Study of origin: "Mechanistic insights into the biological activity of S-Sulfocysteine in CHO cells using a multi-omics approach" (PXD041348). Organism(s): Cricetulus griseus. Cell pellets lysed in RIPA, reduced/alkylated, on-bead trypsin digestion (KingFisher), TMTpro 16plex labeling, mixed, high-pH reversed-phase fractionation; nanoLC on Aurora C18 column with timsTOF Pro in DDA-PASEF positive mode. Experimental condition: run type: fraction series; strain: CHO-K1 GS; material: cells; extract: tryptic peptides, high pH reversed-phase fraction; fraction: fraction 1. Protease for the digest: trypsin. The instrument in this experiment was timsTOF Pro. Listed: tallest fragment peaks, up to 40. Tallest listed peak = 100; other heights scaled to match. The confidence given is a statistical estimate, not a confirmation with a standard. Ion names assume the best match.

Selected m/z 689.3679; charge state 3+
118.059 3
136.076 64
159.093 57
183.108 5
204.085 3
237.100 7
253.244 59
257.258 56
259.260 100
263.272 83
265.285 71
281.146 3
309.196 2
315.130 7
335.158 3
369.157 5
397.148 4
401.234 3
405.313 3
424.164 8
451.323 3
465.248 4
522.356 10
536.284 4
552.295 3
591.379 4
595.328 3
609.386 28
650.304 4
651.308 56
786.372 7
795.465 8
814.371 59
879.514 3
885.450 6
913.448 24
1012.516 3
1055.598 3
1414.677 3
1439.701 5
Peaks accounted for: {"y1": 451.32, "y2": 522.36, "y3": 609.39, "y4": 795.47, "b1": 465.25, "b2": 536.28, "b3": 651.31, "b4": 814.37, "b5": 913.45, "b6": 1012.52, "y3-18": 591.38, "b10-18": 1439.70, "a5": 885.45, "imm. Y": 136.08, "imm. W": 159.09}
Sequence: (+304.21)-C(+57.02)ADYVVTGTWSAK(+304.21)
Conf.: 0.99
Modifications: a TMTpro tag on the N-terminus, carbamidomethylation on C1 and a TMTpro tag on K13; Calculated mass: 2065.0800 Da; Mass error: +0.9 ppm; Matched intensity: 43%; Cleavages seen: 10 of 12; Observed mass: 2065.082 Da; Order taken from the database: T7-T9